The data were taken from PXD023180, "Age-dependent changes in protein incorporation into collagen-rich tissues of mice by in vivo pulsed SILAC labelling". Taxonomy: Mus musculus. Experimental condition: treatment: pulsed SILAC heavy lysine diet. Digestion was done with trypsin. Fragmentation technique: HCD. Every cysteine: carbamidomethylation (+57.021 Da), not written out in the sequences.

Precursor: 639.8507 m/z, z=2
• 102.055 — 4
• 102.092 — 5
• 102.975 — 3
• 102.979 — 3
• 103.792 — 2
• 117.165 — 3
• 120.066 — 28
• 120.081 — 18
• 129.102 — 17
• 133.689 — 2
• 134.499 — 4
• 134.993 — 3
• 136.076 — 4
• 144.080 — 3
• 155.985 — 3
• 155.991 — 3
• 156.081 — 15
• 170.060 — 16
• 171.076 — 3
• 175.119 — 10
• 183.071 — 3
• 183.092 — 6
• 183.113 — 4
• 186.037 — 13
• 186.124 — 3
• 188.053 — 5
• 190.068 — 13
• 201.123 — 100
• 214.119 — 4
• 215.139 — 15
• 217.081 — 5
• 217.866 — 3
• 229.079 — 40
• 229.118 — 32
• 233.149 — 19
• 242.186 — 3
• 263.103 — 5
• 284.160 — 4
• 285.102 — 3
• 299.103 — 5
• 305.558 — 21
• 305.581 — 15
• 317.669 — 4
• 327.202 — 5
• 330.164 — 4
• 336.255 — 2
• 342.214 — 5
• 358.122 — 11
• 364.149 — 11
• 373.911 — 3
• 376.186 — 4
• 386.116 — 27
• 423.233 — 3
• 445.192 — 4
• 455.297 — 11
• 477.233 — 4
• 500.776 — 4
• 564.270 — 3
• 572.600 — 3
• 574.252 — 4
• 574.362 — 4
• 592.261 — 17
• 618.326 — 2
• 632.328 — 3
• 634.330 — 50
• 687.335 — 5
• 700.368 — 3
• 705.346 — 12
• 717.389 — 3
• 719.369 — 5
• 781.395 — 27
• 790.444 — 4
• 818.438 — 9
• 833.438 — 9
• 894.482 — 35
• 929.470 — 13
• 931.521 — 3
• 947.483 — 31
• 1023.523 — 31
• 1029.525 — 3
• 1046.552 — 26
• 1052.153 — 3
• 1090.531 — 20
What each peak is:
120.066,y1
233.149,y2
574.362,y5
229.118,b2
330.164,b3
445.192,b4
592.261,b5
705.346,b6
833.438,b7
947.483,b8
1046.552,b9
102.055,y1-H2O
215.139,y2-H2O
931.521,y8-H2O
574.252,b5-H2O
687.335,b6-H2O
929.470,b8-H2O
1029.525,b9-NH3
201.123,a2
564.270,a5
327.202,internal NVL
342.214,internal KNV
364.149,internal TDF
376.186,internal DFL
455.297,internal LKNV
477.233,internal LTDF
120.081,F immonium
First choice: DLTDFLKNVLT
Probability correct: 0.99
Alternatives: nothing close
Modified residues: none; Formula: C58H95N13O19; Theoretical neutral mass: 1277.6867 Da; Precursor mass error: +0.1 ppm; Share of listed intensity explained: 44%; Cleavages seen: 9 of 10; Protein match: Collagen alpha-3(VI) chain (Col6a3, E9PWQ3); Cleavage: one end was not made by the enzyme; Order taken from the database: D1-L2